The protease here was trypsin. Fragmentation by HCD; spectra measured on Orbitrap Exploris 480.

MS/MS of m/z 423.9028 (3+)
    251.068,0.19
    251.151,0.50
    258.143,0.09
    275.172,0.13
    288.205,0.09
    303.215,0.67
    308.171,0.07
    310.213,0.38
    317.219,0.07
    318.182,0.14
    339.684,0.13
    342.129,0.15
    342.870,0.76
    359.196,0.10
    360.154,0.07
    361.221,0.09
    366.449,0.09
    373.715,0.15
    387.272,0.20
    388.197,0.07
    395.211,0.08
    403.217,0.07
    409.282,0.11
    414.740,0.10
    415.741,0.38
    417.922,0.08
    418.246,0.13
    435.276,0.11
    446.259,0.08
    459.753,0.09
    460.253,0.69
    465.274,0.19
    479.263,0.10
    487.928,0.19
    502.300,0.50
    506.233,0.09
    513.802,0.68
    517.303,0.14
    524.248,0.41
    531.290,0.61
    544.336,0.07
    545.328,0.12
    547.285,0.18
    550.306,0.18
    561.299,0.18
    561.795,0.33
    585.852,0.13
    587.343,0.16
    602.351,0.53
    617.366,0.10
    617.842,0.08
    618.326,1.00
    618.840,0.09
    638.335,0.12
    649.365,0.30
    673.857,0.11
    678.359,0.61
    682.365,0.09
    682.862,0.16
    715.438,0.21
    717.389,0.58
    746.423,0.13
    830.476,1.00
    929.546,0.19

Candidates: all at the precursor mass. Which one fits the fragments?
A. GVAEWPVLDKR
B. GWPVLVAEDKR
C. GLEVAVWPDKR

Result: B, GWPVLVAEDKR. Looking at matched b and y ions, we get 2 for A, 11 for B and 3 for C.

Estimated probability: 0.99
Peak labels: 303.215 = y2 | 418.246 = y3 | 547.285 = y4 | 618.326 = y5 | 717.389 = y6 | 359.196 = y6^2 | 830.476 = y7 | 415.741 = y7^2 | 929.546 = y8 | 465.274 = y8^2 | 513.802 = y9^2 | 342.870 = y9^3 | 310.213 = internal-PVL | 409.282 = internal-PVLV
Probably co-isolated: HISGEPFDVLR, charge 3, m/z 423.89; its peaks: 251.151 = b2 | 288.205 = y2 | 387.272 = y3 | 502.300 = y4 | 524.248 = b5 | 649.365 = y5 | 746.423 = y6